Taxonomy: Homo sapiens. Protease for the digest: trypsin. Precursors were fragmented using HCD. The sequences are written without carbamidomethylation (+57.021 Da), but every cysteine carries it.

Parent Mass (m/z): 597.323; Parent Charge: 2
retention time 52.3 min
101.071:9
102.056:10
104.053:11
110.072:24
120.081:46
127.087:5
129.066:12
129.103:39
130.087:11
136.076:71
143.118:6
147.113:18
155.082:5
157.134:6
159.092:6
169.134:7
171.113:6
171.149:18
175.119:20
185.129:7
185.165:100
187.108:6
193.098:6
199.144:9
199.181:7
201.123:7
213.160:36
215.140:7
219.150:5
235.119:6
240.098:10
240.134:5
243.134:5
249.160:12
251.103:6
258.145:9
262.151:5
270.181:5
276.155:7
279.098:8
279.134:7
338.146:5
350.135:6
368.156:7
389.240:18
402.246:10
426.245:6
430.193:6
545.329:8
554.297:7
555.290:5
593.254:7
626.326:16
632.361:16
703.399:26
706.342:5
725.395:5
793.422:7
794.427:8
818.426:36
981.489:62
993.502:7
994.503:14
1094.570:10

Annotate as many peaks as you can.
y1 (147.113), y2 (276.155), y3 (389.240), y5 (545.329), y6 (632.361), y7 (703.399), y8 (818.426), y9 (981.489), y10 (1094.570), b2 (213.160), b7 (706.342), y1-H2O (129.103), y1-NH3 (130.087), y2-H2O (258.145), a2 (185.165), internal LE-CO (215.140), internal LE (243.134), internal YD-CO (251.103), internal GVL (270.181), internal YD (279.098), internal YDA (350.135), imm. E (102.056), imm. Y (136.076)

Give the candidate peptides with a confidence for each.
VLYDASGVLEK
Estimated confidence: 99%

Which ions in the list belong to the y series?
y1, y2, y3, y5, y6, y7, y8, y9 and y10.